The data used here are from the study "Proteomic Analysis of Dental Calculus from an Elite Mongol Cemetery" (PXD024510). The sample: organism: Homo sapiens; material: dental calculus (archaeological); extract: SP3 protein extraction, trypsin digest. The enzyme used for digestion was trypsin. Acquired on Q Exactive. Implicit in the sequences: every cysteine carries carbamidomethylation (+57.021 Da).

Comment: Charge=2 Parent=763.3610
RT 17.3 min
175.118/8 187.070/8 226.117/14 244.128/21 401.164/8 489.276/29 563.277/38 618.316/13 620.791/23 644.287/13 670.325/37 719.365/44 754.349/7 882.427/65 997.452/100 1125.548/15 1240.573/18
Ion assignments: 175.118: y1 | 489.276: y5 | 618.316: y6 | 719.365: y7 | 882.427: y8 | 997.452: y9 | 1125.548: y10 | 563.277: y10 2+ | 1240.573: y11 | 620.791: y11 2+ | 670.325: y12 2+ | 187.070: b2 | 401.164: b4 | 644.287: b6 | 754.349: p-H2O 2+ | 244.128: internal DK
Possible identities:
* ADVDKDYTEGSVAR, probability 99%
PTMs: none; Monoisotopic mass: 1524.7056 Da; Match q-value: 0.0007; Stretches of unproven order: A1-D2, G10-A13